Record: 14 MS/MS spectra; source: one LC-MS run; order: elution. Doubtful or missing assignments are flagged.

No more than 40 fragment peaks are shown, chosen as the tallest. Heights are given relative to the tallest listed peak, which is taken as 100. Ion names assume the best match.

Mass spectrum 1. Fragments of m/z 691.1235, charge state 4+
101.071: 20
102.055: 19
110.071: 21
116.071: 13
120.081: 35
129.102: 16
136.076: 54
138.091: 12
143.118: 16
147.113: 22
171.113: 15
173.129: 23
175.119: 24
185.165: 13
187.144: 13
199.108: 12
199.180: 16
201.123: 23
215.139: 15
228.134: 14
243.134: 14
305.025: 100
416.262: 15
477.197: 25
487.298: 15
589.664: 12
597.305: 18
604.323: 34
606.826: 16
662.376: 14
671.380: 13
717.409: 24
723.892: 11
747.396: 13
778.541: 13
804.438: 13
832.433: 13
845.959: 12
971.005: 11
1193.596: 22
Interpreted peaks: 101.071 Imm-Q; 136.076 Imm-Y; 173.129 a2; 175.119 y1; 201.123 b2; 228.134 int GAV; 477.197 int PTYD; 597.305 y11++; 604.323 y6; 662.376 b12-H2O++; 671.380 b12++; 717.409 y7; 832.433 y8; 1193.596 y11
Sequences that fit:
1. LSLM(+15.99)VRPQLSTVVQPTYDIGAVAMR (confidence 0.90)
Calculated mass: 2760.4666 Da; Error: -0.6 ppm; Share of listed intensity explained: 40%; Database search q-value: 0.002; Observed mass: 2760.465 Da

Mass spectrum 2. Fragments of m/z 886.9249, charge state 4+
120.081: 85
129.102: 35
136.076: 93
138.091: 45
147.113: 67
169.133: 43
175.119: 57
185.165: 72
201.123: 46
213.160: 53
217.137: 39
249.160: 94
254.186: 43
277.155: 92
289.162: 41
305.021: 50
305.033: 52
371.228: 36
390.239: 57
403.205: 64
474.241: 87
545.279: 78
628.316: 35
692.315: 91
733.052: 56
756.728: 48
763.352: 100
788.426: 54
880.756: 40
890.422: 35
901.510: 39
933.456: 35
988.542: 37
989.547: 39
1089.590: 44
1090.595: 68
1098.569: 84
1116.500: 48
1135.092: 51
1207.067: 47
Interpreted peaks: 175.119 y1; 185.165 a2; 213.160 b2; 289.162 y3; 371.228 b4; 403.205 y4; 474.241 y5; 545.279 y6; 628.316 y7-CH4SO; 692.315 y7; 763.352 y8; 933.456 y10; 1116.500 y22++; 1207.067 b24++
Sequences that fit:
1. IVSALTSGEGADLVC[+71.0371]EM[+15.9949]SGHPSAIAQGLAM[+15.9949]AANGGR (confidence 0.90)
Observed mass: 3543.670 Da

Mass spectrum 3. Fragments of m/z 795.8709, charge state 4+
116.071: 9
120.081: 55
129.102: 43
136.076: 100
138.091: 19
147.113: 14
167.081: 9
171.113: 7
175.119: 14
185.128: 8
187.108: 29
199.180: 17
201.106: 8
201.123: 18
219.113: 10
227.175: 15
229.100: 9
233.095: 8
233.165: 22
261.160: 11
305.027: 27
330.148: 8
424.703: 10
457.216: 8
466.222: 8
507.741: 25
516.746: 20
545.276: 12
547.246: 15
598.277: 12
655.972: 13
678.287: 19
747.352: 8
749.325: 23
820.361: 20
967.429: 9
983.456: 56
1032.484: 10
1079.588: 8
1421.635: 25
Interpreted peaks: 120.081 Imm-F; 136.076 Imm-Y; 171.113 b2; 175.119 y1; 547.246 y4; 678.287 y5; 747.352 b7; 749.325 y6; 820.361 y7; 967.429 y8; 1032.484 b10-H2O
Sequences that fit:
1. IGC[+71.0371]M[+15.9949]IAATTTYPM[+15.9949]TSKPEDVFAAMENER (confidence 0.90)
Observed mass: 3179.454 Da

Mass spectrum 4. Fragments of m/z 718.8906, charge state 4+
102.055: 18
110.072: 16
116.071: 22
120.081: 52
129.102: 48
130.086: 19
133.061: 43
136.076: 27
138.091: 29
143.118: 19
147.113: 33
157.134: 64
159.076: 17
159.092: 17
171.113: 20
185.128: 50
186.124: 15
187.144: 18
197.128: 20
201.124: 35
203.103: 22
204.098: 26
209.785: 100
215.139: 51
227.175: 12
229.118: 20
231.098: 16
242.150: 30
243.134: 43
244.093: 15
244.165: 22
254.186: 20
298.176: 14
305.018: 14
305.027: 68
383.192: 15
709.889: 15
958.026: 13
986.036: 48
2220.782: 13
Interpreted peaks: 102.055 Imm-E; 129.102 y1-H2O; 130.086 y1-NH3; 147.113 y1; 203.103 b2; 244.165 y2; 298.176 b3-H2O
Sequences that fit:
1. TTLLNLLATIDKPTQGEM(+15.99)M(+15.99)INGIQPK (confidence 0.60)
2. TLVFVFLKNRYESDRPGLYGTNPGK as its M+1 isotope (confidence 0.05)
Observed mass: 2871.533 Da

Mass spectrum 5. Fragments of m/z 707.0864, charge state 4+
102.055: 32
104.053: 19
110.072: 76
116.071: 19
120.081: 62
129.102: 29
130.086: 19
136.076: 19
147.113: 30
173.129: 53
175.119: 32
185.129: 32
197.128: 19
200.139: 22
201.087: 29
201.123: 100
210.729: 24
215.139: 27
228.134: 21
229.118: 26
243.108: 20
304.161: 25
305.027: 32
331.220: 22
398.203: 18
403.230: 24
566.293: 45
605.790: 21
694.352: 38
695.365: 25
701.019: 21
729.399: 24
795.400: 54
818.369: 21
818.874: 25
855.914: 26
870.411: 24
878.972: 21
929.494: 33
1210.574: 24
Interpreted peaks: 102.055 Imm-E; 104.053 Imm-M; 110.072 Imm-H; 120.081 Imm-F; 129.102 y1-H2O; 130.086 y1-NH3; 147.113 y1; 173.129 a2; 201.123 b2; 818.369 y14++; 818.874 y14++ iso1
Sequences that fit:
1. SLAEIGFTEEIEETGHTFEENAIMK (confidence 0.60)
Observed mass: 2824.316 Da

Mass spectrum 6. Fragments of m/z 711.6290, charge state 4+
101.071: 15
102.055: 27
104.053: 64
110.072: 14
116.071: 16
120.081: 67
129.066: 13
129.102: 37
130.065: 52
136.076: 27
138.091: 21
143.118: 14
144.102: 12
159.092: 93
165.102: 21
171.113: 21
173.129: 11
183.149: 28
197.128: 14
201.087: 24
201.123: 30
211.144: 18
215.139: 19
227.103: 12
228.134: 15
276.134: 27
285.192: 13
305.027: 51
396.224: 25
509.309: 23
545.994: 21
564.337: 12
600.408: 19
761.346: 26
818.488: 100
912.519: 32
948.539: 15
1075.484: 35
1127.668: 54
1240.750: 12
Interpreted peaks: 101.071 Imm-Q; 102.055 Imm-E; 104.053 Imm-M; 120.081 Imm-F; 129.102 y1-H2O; 159.092 Imm-W; 276.134 b2; 285.192 y5-NH3++; 396.224 int PLGQ; 509.309 int PLGQL; 761.346 b7; 1075.484 b10
Sequences that fit:
1. FQAGELDWAGM(+15.99)PLGQLPTESLPTLKK (confidence 0.60)
Observed mass: 2842.487 Da

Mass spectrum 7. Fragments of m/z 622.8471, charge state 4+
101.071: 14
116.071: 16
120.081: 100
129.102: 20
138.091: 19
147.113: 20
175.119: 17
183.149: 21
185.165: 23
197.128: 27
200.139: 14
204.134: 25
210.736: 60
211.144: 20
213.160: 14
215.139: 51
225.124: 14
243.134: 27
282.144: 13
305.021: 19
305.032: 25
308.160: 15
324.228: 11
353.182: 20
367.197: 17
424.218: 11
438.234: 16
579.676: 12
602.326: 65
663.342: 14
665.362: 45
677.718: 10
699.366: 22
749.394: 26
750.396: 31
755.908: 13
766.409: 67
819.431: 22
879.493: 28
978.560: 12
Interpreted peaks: 129.102 y1-H2O; 147.113 y1; 185.165 int IV-CO; 204.134 y2; 213.160 int IV; 215.139 a2; 225.124 b2-H2O; 243.134 b2; 282.144 b3-H2O; 353.182 b4-H2O; 367.197 y3; 424.218 b5-H2O; 438.234 y4; 665.362 y7; 699.366 b15++; 755.908 b16++; 766.409 y8; 879.493 y9; 978.560 y10
Sequences that fit:
1. EIGAASAALKGEVEAIVLTGGLAYGK (confidence 0.90)
Calculated mass: 2487.3585 Da; Error: +0.3 ppm; Share of listed intensity explained: 45%; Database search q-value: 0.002; Observed mass: 2487.359 Da

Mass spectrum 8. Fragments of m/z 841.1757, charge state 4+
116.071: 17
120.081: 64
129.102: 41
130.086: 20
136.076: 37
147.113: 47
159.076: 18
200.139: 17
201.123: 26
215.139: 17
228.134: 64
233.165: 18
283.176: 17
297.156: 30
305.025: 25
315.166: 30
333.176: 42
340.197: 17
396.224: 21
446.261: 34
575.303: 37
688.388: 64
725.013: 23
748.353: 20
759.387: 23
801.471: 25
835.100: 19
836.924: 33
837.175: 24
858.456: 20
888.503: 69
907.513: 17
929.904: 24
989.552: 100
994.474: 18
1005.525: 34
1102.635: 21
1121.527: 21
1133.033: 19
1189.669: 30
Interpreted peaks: 120.081 Imm-F; 129.102 y1-H2O; 130.086 y1-NH3; 147.113 y1; 159.076 int AS; 200.139 a2; 201.123 int SL; 215.139 int LT; 228.134 b2; 283.176 int PGK; 297.156 b3-H2O; 315.166 b3; 333.176 y3; 340.197 int GPGK; 396.224 b4-H2O; 446.261 y4; 575.303 y5; 688.388 y6; 801.471 y7; 836.924 parent-NH3++++; 837.175 parent-NH3++++ iso1; 858.456 y26+++; 888.503 y8; 989.552 y9; 994.474 b20++; 1102.635 y10; 1121.527 b23-H2O++; 1189.669 y11
Sequences that fit:
1. INSVMDETTAGPGKPFGEGVNASLTSLLELGEK (confidence 0.90)
Calculated mass: 3360.6759 Da; Error: -0.7 ppm; Share of listed intensity explained: 78%; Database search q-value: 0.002; Observed mass: 3360.674 Da

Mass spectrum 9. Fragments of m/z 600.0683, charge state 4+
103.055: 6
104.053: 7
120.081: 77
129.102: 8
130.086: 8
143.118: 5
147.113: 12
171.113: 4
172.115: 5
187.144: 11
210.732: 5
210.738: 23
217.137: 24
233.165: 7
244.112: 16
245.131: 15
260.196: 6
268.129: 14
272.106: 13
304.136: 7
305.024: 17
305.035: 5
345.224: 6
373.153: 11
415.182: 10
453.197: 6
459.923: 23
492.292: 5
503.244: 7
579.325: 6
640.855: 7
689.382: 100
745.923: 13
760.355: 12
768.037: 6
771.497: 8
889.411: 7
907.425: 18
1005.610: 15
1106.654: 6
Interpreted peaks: 104.053 Imm-M; 120.081 Imm-F; 129.102 y1-H2O; 130.086 y1-NH3; 143.118 int LG-CO; 147.113 y1; 171.113 int LG; 187.144 y3++; 217.137 a2; 244.112 int PC[+71.0371]-CO; 245.131 b2; 260.196 y2; 272.106 int PC[+71.0371]; 373.153 int PC[+71.0371]T; 415.182 int LGED; 459.923 y12+++; 640.855 y11++; 689.382 y12++; 745.923 y13++; 760.355 b7; 771.497 y7; 889.411 b8-H2O; 907.425 b8; 1005.610 y9; 1106.654 y10
Sequences that fit:
1. MLLGEDTFLPC[+71.0371]TPHGIVELLK (confidence 0.90)
Observed mass: 2396.244 Da

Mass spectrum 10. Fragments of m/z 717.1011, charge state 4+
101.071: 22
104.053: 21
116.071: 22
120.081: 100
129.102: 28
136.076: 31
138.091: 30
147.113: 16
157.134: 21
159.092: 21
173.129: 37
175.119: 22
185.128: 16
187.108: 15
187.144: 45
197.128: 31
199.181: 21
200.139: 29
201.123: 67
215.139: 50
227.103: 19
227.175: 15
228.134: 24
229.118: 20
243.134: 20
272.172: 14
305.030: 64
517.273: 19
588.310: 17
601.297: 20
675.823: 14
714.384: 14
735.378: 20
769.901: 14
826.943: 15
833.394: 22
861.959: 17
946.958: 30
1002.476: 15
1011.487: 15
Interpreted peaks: 101.071 Imm-Q; 104.053 Imm-M; 129.102 y1-H2O; 147.113 y1; 159.092 Imm-W; 187.144 a2; 197.128 b2-H2O; 215.139 b2; 228.134 int GGI; 601.297 b5; 675.823 y12++; 714.384 b6; 833.394 y15++; 946.958 y18++; 1002.476 y19-NH3++
Sequences that fit:
1. LTAWELMQGGIDVTLITDSM(+15.99)AAHTM(+15.99)K (confidence 0.90)
Calculated mass: 2864.3758 Da; Error: -0.2 ppm; Share of listed intensity explained: 35%; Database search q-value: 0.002; Observed mass: 2864.375 Da

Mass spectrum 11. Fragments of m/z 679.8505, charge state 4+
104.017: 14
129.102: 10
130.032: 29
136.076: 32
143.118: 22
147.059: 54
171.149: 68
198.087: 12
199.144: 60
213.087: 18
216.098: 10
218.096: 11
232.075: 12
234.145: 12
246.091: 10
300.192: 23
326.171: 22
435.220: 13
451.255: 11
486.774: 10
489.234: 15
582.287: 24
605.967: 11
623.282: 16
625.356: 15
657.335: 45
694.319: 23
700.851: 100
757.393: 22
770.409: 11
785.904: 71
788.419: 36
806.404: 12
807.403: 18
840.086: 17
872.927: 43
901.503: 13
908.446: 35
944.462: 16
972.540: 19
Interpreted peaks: 129.102 y1-H2O; 136.076 Imm-Y; 171.149 a2; 198.087 int SGA-H2O; 199.144 b2; 213.087 int PD; 216.098 int SGA; 218.096 int AC[+71.0371]-CO; 232.075 int C[+71.0371]G; 234.145 y2; 246.091 int AC[+71.0371]; 300.192 b3; 326.171 int PDL; 435.220 y4; 489.234 int PDLY; 582.287 y17+++; 605.967 y18+++; 623.282 y6; 625.356 b6; 657.335 y13++; 694.319 y7; 700.851 y14++; 757.393 y15++; 770.409 b7-H2O; 785.904 y16++; 788.419 b7; 806.404 y23+++; 807.403 y8; 840.086 y24+++; 872.927 y17++; 901.503 b8; 908.446 y18++; 944.462 y9; 972.540 b9
Sequences that fit:
1. VVTPDLYIAC[+71.0371]GISGAIQHLAGMSNSK (confidence 0.90)
Observed mass: 2715.373 Da

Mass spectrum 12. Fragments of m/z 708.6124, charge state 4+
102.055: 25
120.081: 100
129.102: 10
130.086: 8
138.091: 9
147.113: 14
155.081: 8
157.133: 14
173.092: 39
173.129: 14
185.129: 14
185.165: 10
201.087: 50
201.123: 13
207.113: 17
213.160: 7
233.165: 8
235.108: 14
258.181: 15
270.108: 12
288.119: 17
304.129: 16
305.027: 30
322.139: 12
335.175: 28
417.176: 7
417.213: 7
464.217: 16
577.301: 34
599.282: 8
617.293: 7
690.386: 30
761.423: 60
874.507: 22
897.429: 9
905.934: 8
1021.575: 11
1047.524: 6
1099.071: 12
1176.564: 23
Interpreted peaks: 102.055 Imm-E; 120.081 Imm-F; 129.102 y1-H2O; 130.086 y1-NH3; 147.113 y1; 157.133 int LA-CO; 173.092 a2; 173.129 int SI-CO; 185.129 int LA; 201.087 b2; 201.123 int SI; 207.113 int SF-CO; 235.108 int SF; 270.108 b3-H2O; 288.119 b3; 304.129 int SFS-H2O; 322.139 int SFS; 335.175 y3; 417.176 b4-H2O; 464.217 y4; 577.301 y5; 617.293 b6-H2O; 690.386 y6; 761.423 y7; 874.507 y8; 897.429 b17-NH3++; 905.934 b17++; 1021.575 y9; 1099.071 y20++
Sequences that fit:
1. AESFSIPIGVHTNQEAEFLALIEGMK (confidence 0.90)
Calculated mass: 2830.4211 Da; Error: -0.2 ppm; Share of listed intensity explained: 83%; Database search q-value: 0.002; Observed mass: 2830.420 Da

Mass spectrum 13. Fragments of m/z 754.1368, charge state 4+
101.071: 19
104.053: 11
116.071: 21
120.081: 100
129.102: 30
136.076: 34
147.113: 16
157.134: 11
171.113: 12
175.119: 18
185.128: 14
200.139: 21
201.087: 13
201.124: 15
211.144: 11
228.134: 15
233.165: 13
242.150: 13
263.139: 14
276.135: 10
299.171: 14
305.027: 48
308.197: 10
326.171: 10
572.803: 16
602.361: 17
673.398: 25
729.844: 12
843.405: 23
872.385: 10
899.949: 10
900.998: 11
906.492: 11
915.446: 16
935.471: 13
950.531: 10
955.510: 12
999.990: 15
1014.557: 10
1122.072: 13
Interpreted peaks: 101.071 Imm-Q; 104.053 Imm-M; 120.081 Imm-F; 129.102 a2; 136.076 Imm-Y; 175.119 y1; 228.134 int AVG; 276.135 int GFA; 299.171 int AIN; 729.844 y11++; 843.405 y13++; 899.949 y14++; 935.471 y15++; 999.990 y16++
Sequences that fit:
1. VGFAVGNASVIEAINLYQDHM(+15.99)FVSLFR (confidence 0.60)
Observed mass: 3012.518 Da

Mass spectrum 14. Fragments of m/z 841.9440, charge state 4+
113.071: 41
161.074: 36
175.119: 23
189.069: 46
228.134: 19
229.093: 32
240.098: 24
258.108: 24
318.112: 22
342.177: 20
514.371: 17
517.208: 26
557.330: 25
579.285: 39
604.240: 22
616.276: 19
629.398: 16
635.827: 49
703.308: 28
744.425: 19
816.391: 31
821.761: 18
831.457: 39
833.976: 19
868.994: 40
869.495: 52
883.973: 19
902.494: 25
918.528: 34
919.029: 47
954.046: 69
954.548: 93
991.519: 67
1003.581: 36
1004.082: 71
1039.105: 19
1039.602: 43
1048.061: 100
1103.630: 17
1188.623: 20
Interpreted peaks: 175.119 y1; 342.177 int INN; 514.371 y4; 604.240 b5; 629.398 y5; 703.308 b6; 744.425 y6; 816.391 b7; 831.457 y7; 883.973 y16++; 902.494 y8; 991.519 y18++; 1048.061 y19++; 1188.623 y11
Sequences that fit:
1. M(+15.99)NNEVVLINNIISQINTHLSQAASDDIILR (confidence 0.90)
Calculated mass: 3363.7457 Da; Error: +0.4 ppm; Share of listed intensity explained: 32%; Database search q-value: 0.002; Observed mass: 3363.747 Da

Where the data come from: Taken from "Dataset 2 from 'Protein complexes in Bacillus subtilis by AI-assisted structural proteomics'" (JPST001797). Origin (species): Bacillus subtilis subsp. subtilis str. 168. Whole-cell crosslinking mass spectrometry maps protein-protein interactions in Bacillus subtilis. Cells were crosslinked in suspension with the cleavable crosslinker DSSO, lysed, and this dataset covers the cell debris (insoluble) proteome, digested, enriched and fractionated by strong cation exchange and peptide size exclusion chromatography. Interactions were used to validate AlphaFold-Multimer structural models. Experimental condition: strain: 168; material: cell debris (insoluble fraction); treatment: in-cell crosslinking with DSSO; fraction: SCX 3, SEC 6. The sample was digested using trypsin. These spectra were measured on Q Exactive HF.